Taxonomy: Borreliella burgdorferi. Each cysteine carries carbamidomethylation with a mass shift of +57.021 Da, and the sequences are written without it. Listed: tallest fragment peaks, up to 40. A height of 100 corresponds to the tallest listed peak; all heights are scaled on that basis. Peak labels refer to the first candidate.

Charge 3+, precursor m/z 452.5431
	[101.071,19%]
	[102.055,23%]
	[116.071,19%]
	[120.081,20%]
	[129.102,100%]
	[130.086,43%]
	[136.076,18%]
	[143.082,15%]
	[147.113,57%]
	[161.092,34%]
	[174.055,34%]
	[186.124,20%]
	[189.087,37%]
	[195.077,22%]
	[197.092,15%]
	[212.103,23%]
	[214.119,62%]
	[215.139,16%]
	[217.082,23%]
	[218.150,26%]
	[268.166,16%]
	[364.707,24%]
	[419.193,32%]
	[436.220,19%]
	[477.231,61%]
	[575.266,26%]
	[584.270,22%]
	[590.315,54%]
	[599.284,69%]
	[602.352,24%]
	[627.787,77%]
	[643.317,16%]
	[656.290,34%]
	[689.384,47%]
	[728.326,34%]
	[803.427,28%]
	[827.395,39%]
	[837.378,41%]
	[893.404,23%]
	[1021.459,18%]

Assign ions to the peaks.
147.113 y1
477.231 y4
590.315 y5
837.378 y7
419.193 y7++
143.082 b2++
129.102 y1-H2O
130.086 y1-NH3
102.055 Imm-E
120.081 Imm-F

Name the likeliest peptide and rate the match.
* [Acetyl]-NKFSSCIENSK (90%)

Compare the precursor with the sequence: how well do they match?
Theoretical m/z = 452.5468, thus error = -8.3 ppm.

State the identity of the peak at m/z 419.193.
m/z 419.193: y7++, the last 7 residues (SCIENSK), charge 2+.

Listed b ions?
b2.